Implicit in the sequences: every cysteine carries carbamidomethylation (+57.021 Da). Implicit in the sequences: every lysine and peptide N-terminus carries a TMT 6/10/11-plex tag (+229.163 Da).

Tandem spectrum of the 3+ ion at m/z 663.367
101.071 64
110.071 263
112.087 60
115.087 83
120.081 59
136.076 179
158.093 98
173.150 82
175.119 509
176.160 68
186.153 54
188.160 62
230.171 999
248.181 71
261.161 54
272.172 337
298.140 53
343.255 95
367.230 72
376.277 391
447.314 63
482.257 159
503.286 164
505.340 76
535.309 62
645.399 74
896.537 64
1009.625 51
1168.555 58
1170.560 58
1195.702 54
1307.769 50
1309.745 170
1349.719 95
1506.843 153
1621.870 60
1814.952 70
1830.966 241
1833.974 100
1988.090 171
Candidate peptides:
  HDGKLWNLNNYR [0.99]
Mods: only the fixed ones
Molecular formula: C84[13C]8H140N24[15N]2O23
Matched intensity: 54%
Cleavages seen: 7 of 11
Species: Homo sapiens
Measured neutral mass: 1987.079 Da
What each peak is:
101.071 64 n/a
110.071 263 imm H
112.087 60 imm R-17
115.087 83 n/a
120.081 59 n/a
136.076 179 imm Y
158.093 98 y1-17
173.150 82 n/a
175.119 509 y1
176.160 68 n/a
186.153 54 n/a
188.160 62 n/a
230.171 999 intact tag
248.181 71 n/a
261.161 54 n/a
272.172 337 n/a
298.140 53 n/a
343.255 95 n/a
367.230 72 b1
376.277 391 n/a
447.314 63 n/a
482.257 159 b2
503.286 164 n/a
505.340 76 n/a
535.309 62 n/a
645.399 74 n/a
896.537 64 b4
1009.625 51 b5
1168.555 58 n/a
1170.560 58 n/a
1195.702 54 b6
1307.769 50 n/a
1309.745 170 b7
1349.719 95 n/a
1506.843 153 y10
1621.870 60 y11
1814.952 70 n/a
1830.966 241 n/a
1833.974 100 n/a
1988.090 171 prec

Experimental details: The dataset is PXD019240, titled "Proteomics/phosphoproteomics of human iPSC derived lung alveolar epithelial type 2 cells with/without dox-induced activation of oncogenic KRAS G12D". Sample origin: Homo sapiens. The proteins underwent trypsin digestion. The measurements were made on Q Exactive HF-X. These are deconvoluted peaks, so an ion of higher charge, the precursor included, can appear at its 1+ m/z.